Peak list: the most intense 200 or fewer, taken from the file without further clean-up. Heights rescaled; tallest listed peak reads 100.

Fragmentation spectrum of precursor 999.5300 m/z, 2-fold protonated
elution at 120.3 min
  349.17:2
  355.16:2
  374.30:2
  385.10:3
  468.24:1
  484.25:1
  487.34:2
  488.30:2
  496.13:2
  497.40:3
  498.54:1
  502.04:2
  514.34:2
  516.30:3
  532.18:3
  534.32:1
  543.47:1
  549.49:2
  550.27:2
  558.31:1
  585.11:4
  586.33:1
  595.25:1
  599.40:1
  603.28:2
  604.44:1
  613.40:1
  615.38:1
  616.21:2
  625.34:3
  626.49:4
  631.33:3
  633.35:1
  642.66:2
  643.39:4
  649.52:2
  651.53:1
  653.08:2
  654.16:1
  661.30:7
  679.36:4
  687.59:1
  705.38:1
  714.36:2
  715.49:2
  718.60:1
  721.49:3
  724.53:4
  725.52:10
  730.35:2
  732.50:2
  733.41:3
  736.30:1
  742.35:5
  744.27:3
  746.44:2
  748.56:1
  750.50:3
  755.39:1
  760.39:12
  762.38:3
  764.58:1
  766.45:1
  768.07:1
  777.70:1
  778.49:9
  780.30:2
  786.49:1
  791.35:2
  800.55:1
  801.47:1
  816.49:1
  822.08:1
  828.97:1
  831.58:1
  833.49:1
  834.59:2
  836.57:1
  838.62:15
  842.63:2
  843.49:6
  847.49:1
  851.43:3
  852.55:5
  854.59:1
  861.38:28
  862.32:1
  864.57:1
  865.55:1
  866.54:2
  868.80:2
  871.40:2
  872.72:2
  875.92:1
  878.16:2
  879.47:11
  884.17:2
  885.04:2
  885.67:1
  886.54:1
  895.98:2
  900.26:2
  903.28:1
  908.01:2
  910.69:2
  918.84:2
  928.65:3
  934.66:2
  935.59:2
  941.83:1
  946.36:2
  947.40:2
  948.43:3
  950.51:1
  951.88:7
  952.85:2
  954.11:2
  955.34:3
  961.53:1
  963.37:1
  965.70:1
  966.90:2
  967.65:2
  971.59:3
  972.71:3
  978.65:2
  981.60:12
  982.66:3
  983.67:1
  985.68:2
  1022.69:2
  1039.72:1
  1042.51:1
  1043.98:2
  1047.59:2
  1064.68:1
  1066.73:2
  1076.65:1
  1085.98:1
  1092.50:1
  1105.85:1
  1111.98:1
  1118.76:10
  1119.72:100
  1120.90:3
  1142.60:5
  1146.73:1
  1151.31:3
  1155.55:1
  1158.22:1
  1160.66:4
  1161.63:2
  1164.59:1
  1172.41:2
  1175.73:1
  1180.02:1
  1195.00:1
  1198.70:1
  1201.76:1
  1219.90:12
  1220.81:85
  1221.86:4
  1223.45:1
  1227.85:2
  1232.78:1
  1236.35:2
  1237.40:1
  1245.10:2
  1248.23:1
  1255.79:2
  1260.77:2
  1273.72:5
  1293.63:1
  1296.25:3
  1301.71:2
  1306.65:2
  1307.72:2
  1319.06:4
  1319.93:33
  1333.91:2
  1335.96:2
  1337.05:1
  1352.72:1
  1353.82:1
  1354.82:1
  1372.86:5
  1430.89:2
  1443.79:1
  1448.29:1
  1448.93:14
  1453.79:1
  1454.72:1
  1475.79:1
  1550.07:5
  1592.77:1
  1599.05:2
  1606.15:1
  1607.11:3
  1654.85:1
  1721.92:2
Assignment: FEDGTEVTPALLVESGVVK[Label:13C(6)15N(2)] - secure
Monoisotopic mass: 1997.0448 Da | Share of listed intensity explained: 53% | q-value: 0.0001 | Order not shown by the fragments: F1-D3, P9-A10, S15-K19
Fragment ions:
| m/z | ion |
|---|---|
| 1119.72 | y11 |
| 1220.81 | y12 |
| 1319.93 | y13 |
| 861.38 | b8-H2O |
| 838.62 | y8 |
| 1448.93 | y14 |
| 760.39 | b7-H2O |
| 879.47 | b8 |
| 725.52 | y7 |
| 778.49 | b7 |
| 661.30 | b6-H2O |
| 1550.07 | y15 |
| 1142.60 | b11-H2O |
| 1273.72 | b12 |
| 1372.86 | b13 |
| 626.49 | y6 |
| 679.36 | b6 |
| 1221.86 | y12 isotope |
| 1160.66 | b11 |
| 1607.11 | y16 |
| 851.43 | a8 |
| 1120.90 | y11 isotope |
| 750.50 | a7 |
| 497.40 | y5 |
| 550.27 | b5 |
| 1047.59 | b10 |
| 1161.63 | b11 isotope |
| 862.32 | b8-H2O isotope |
| 498.54 | y5 isotope |

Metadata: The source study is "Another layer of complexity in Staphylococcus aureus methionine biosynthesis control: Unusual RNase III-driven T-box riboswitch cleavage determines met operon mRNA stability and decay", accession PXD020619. Sample: Staphylococcus aureus subsp. aureus str. Newman. Digestion of the proteins employed trypsin. Fragmentation technique: CID. The fragment scans are low resolution (about ±0.5 m/z).